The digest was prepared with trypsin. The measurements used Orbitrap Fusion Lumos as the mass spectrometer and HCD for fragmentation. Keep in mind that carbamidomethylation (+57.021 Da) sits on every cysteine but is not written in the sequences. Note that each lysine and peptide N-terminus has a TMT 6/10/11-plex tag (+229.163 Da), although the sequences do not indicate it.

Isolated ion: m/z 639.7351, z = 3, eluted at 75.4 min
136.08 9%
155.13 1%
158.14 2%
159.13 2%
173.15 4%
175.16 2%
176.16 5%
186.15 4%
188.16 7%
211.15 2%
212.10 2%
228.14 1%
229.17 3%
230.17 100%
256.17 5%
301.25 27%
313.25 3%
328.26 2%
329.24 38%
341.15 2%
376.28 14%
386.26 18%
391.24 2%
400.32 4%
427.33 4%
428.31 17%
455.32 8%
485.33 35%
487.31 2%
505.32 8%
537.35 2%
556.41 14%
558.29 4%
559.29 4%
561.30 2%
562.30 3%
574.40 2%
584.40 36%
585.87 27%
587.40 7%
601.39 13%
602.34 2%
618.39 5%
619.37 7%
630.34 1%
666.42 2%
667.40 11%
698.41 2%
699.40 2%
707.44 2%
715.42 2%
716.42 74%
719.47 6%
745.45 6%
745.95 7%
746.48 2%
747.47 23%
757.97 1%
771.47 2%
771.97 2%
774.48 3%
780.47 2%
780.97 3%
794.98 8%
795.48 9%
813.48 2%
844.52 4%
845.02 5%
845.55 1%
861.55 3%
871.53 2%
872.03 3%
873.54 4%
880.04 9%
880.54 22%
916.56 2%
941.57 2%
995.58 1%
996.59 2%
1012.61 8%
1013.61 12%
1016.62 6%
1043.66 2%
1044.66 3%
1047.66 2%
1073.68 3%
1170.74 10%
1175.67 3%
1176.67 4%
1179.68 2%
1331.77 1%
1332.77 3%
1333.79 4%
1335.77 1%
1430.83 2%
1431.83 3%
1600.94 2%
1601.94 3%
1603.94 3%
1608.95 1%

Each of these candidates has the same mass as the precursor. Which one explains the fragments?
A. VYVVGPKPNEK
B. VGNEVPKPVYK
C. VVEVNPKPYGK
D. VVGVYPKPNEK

Best fit: D

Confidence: firm
Peak identities:
mz,ion
230.17,intact tag
716.42,y4
329.24,b1
584.40,b4
485.33,b3
301.25,a1
585.87,y6^2
747.47,b5
428.31,b2
556.41,a4
376.28,y1
601.39,b7^2
667.40,y7^2
1170.74,y6
795.48,y10^2+i
136.08,imm Y
794.98,y10^2
455.32,PK internal
505.32,y2
745.95,y9^2+i
619.37,y3
719.47,a5
745.45,y9^2
256.17,VGV internal
618.39,YPK internal
400.32,a2
427.33,PK-CO internal
844.52,b6
1333.79,y7
1073.68,y5
537.35,y5^2
771.97,b10^2+i
699.40,y4-NH3
341.15,PNE internal
602.34,y3-NH3
698.41,y4-H2O
666.42,PKPN internal
771.47,b10^2
487.31,y2-H2O
212.10,PN internal